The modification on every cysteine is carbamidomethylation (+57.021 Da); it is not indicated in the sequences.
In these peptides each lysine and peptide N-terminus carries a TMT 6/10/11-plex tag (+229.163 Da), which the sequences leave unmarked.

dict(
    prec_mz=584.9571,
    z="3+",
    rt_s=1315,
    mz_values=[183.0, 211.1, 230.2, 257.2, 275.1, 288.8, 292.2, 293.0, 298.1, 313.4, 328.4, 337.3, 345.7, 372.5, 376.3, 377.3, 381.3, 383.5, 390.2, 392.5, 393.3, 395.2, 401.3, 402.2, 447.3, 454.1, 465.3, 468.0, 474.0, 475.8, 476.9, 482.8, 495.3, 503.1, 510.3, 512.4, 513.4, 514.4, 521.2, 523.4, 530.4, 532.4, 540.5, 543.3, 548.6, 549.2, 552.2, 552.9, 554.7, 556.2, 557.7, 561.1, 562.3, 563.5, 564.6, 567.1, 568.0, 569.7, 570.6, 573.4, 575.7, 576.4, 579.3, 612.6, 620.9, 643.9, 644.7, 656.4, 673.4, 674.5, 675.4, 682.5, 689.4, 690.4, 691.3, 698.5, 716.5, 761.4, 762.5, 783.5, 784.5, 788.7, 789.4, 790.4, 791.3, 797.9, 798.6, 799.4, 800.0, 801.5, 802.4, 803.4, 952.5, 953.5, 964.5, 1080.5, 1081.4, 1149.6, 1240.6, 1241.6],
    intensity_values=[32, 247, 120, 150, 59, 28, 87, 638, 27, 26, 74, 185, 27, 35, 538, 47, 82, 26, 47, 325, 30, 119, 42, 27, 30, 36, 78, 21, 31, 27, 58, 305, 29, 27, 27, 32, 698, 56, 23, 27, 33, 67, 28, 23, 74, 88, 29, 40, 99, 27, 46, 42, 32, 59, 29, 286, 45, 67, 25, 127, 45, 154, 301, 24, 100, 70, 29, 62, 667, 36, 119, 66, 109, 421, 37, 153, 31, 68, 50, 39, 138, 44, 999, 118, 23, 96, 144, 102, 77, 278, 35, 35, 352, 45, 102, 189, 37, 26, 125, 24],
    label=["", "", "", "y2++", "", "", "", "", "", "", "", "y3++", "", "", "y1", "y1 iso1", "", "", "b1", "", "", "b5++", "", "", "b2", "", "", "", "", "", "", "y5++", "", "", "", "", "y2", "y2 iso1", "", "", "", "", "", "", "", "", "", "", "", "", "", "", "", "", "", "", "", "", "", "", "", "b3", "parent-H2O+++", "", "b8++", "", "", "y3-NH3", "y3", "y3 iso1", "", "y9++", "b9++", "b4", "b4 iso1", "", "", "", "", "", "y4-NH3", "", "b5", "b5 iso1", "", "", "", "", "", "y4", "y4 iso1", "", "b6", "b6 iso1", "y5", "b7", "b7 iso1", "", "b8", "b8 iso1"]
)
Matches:
1. CGENVYQCHK, probability 0.99
Mods: only the fixed ones; Formula: C68[13C]8H119N19[15N]2O22S2; Precursor error: +0.3 ppm; Share of listed intensity explained: 58%; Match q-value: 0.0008; Species: Homo sapiens; Precursor neutral mass: 1751.849 Da; Specificity: one end was not made by the enzyme; Order not shown by the fragments: none

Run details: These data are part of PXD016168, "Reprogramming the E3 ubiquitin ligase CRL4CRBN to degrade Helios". Organism: Homo sapiens. Sample details: run type: fraction series; strain: Jurkat; material: cells; health: T-cell acute lymphoblastic leukemia cell line; time: 4 hours; tmt channels: vehicle (DMSO) x3, ALV1 1 µM, ALV2 1 µM; fraction: 23. enzyme=trypsin. Setup: Orbitrap Fusion Lumos, CID. Fragment tolerance: 0.5 m/z.